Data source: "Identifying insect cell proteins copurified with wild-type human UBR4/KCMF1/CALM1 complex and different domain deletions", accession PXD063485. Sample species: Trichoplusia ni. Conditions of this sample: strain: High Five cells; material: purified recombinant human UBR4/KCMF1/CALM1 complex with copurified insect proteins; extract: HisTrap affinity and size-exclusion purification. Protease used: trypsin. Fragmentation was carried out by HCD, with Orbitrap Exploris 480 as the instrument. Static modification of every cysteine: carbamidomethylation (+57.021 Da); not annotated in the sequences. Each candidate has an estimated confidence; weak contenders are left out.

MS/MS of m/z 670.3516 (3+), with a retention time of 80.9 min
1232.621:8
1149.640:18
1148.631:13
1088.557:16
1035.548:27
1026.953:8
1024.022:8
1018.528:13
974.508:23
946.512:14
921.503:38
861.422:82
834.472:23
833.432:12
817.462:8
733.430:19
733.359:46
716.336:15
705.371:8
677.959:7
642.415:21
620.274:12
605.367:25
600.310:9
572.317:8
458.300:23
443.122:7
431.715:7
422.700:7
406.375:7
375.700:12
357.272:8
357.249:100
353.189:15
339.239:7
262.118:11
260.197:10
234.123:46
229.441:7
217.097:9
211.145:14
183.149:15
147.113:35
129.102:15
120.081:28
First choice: NFDRSLQLNSTQFTPLK
Confidence: secure, 99%
Mods: none
Molecular formula: C89H141N25O28
Monoisotopic mass: 2008.0378 Da
Mass error: -2.4 ppm
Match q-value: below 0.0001
Protein match: Nuclear pore complex protein (LOC113505821, A0A7E5WVA0)
Location: 4-20
Precursor neutral mass: 2008.033 Da
Peak labels:
120.081 → immonium F
129.102 → y1-H2O
147.113 → y1
183.149 → internal PL-CO
211.145 → internal PL
234.123 → a2
260.197 → y2
262.118 → b2
339.239 → y3-H2O
357.249 → y3
422.700 → b7-NH3 2+
458.300 → y4
605.367 → y5
620.274 → b5
705.371 → a6
716.336 → b6-NH3
733.359 → b6
733.430 → y6
833.432 → a7
834.472 → y7
861.422 → b7
921.503 → y8
946.512 → a8
974.508 → b8
1018.528 → y9-NH3
1035.548 → y9
1088.557 → b9
1148.631 → y10
1149.640 → y10 isotope